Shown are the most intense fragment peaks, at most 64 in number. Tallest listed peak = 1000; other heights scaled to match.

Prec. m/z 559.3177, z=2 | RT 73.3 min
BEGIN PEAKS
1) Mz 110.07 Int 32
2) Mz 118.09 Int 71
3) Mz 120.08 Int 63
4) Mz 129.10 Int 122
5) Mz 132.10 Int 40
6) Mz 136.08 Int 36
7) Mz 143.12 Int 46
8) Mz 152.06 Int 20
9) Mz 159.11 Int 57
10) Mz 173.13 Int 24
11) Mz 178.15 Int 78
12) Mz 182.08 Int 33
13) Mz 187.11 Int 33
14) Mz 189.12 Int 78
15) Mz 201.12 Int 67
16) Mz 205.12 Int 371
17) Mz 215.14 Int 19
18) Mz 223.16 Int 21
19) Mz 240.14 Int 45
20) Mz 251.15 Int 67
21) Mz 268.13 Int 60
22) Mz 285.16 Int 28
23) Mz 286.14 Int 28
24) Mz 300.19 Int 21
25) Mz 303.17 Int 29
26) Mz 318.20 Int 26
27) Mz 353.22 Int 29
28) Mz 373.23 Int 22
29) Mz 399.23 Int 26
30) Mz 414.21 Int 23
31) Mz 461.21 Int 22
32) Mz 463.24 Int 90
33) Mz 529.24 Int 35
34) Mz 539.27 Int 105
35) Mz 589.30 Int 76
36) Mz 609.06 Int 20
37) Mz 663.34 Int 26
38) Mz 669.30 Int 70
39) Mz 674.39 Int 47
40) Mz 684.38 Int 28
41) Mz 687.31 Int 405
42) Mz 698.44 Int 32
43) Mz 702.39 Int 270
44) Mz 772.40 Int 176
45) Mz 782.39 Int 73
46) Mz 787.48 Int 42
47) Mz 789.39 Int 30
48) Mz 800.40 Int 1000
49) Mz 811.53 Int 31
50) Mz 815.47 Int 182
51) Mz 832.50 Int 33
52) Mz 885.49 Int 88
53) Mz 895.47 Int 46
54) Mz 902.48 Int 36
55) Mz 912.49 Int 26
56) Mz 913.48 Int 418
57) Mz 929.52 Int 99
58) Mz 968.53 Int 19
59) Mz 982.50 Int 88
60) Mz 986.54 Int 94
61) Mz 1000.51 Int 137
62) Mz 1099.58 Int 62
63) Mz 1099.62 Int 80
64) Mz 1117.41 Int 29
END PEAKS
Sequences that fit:
1. KLMSEILNGI (99%)
Modifications: none | Monoisotopic mass: 1116.6213 Da | Error: -0.4 ppm | Species: Homo sapiens | Neutral mass: 1116.621 Da | Stretches of unproven order: K1-M3, S4-E5
Peak identities:
y1+ 132.10
y2+ 189.12
y3-H2O+ 285.16
y3-NH3+ 286.14
y3+ 303.17
b3+ 373.23
y4-NH3+ 399.23
b5+ 589.30
a6+ 674.39
b6-H2O+ 684.38
b6+ 702.39
a7+ 787.48
b7+ 815.47
b8-NH3+ 912.49
b8+ 929.52
b9-H2O+ 968.53
b9+ 986.54

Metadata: The sample was taken from Homo sapiens. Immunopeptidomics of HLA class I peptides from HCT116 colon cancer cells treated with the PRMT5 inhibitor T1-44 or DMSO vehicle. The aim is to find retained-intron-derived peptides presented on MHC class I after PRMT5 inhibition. Keep in mind that nobody digested this sample with a protease before measuring it. Acquisition was done on Orbitrap Fusion Lumos.